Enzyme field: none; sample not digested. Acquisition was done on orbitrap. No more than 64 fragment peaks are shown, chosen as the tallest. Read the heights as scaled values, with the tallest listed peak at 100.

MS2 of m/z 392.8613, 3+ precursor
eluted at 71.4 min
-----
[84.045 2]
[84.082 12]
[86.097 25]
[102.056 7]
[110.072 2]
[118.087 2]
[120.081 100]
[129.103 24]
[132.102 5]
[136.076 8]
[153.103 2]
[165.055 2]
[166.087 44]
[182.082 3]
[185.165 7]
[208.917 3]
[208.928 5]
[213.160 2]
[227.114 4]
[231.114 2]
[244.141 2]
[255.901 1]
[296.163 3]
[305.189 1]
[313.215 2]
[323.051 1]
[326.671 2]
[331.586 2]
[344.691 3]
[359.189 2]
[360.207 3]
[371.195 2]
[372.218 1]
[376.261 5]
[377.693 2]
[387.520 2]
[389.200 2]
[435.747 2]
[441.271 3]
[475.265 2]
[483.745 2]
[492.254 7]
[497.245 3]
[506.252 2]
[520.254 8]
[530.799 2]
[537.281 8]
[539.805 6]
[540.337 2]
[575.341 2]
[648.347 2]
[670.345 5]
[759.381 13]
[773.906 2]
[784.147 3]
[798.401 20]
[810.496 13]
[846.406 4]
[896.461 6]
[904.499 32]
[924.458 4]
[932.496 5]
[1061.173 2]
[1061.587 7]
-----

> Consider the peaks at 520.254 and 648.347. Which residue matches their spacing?
A residue mass of 128.095, that of lysine (K), matches the observed gap of 128.093.

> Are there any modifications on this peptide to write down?
No, none to report.

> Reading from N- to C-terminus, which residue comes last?
F, phenylalanine.

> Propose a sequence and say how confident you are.
SRFEKEFSF (confidence 99%)

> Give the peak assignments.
{"y_1": 166.09, "b_2": 244.14, "b_4": 520.25, "b_5": 648.35, "b_6 2+": 389.20, "b_7": 924.46, "b_8 2+": 506.25, "b_2-NH3": 227.11, "b_6-H2O": 759.38, "b_8-H2O 2+": 497.25, "a_7": 896.46, "imm E-H2O": 84.05, "imm K-NH3": 84.08, "imm E": 102.06, "imm F": 120.08}

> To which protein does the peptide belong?
Pericentrin (PCNT, O95613), residues 1289 to 1297.

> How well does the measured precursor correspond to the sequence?
The theoretical m/z is 392.8610, which gives an error of +0.8 ppm.

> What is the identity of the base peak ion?
At m/z 120.081: imm F, corresponding to the immonium ion of phenylalanine.